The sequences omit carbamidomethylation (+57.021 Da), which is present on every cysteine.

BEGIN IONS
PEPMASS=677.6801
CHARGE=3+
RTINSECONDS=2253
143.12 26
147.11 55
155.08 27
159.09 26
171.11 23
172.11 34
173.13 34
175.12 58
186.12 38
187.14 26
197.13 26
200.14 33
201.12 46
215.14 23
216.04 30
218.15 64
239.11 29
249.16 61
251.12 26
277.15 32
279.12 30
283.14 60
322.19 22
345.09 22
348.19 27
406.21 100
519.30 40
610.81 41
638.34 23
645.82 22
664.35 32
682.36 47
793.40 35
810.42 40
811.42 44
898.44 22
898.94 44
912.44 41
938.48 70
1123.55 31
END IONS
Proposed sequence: GKTVFMFPGQGAQYIGMAK
Probability: 0.99
Lower-ranked matches: none close
Modifications: none; Error: +3.3 ppm; Share of listed intensity explained: 70%; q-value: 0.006; Protein match: Malonyl CoA-acyl carrier protein transacylase (fabD, A0AAQ2U903); Residues: 31-49; Peptide ends: one end was not made by the enzyme; Order not fixed by the main ion series: G1-K2, T3-M6, G9-Q10, G11-A12, G16-M17
Explained peaks: IG-CO internal 143.12 | y1 147.11 | PG internal 155.08 | IG internal 171.11 | b2 186.12 | y2-H2O 200.14 | y2-NH3 201.12 | y2 218.15 | YI-CO internal 249.16 | FM-CO internal 251.12 | YI internal 277.15 | FM internal 279.12 | PGQ internal 283.14 | TVF internal 348.19 | y4 406.21 | y5 519.30 | y12²⁺ 610.81 | b6 664.35 | y6 682.36 | y7 810.42 | b7 811.42 | b17-H2O²⁺ 898.44 | b17-NH3²⁺ 898.94 | y9 938.48 | y11 1123.55

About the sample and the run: Source organism: Roseburia intestinalis L1-82. Proteins were cut into peptides with trypsin. Acquisition: HCD on Q Exactive.